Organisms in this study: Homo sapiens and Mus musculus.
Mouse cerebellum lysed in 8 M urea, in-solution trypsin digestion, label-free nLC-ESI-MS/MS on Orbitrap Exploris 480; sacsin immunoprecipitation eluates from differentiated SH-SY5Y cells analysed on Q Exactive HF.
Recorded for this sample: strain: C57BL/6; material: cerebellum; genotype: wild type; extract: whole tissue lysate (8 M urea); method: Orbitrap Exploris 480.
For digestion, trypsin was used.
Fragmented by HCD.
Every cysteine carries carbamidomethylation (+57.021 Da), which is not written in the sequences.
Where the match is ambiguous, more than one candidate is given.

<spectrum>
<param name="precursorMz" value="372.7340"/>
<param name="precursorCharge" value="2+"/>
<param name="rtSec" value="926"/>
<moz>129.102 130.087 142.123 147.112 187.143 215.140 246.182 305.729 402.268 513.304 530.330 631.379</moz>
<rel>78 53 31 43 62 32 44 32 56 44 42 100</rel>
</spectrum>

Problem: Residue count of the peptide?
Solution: 7 amino acid residues.

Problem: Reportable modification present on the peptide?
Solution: None to report.

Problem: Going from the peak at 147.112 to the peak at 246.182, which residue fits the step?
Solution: The peaks are 99.070 apart, matching valine (V) with residue mass 99.068.

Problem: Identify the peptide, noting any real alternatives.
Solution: LTQGVVK
Confidence: 99%
Other candidates: none

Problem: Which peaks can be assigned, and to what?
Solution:
y6 631.379
y1-H2O 129.102
a2 187.143
y4 402.268
y1-NH3 130.087
y5-NH3 513.304
y2 246.182
y1 147.112
y5 530.330
b2 215.140

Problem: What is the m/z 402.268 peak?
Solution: m/z 402.268 is y4: the last 4 residues (GVVK), charge 1+.

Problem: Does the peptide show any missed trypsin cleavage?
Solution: None were missed.

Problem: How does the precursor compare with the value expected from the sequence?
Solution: Theory gives m/z 372.7343; the error is then -0.9 ppm.

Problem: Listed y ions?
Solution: y1, y2, y4, y5 and y6.